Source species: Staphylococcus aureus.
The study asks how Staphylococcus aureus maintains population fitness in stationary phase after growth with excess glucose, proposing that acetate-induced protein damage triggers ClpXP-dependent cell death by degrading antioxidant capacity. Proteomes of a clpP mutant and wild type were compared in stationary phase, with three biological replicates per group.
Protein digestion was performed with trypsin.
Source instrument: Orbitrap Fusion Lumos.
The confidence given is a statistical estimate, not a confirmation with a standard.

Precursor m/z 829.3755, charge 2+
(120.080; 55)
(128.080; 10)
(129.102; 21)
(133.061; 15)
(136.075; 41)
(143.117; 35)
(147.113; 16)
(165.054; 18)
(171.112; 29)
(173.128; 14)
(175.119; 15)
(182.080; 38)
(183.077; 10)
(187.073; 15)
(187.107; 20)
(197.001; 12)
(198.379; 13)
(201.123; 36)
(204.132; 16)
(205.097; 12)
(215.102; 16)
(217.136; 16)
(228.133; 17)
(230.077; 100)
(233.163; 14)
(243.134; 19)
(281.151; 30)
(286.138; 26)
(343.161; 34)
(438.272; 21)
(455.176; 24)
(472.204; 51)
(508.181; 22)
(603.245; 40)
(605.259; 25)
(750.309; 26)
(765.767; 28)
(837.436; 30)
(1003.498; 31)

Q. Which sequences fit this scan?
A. DNLEMFNDLDVAVY [secure, 99%]

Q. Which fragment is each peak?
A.
* 230.077 = b2
* 120.080 = immonium F
* 472.204 = b4
* 136.075 = immonium Y
* 603.245 = b5
* 182.080 = y1
* 143.117 = int(VA-CO)
* 343.161 = b3
* 281.151 = y2
* 171.112 = int(VA)
* 750.309 = b6
* 286.138 = int(DVA)
* 455.176 = b4-NH3
* 187.107 = int(DV-CO)
* 243.134 = int(LE)
* 228.133 = int(NL)
* 215.102 = int(DV)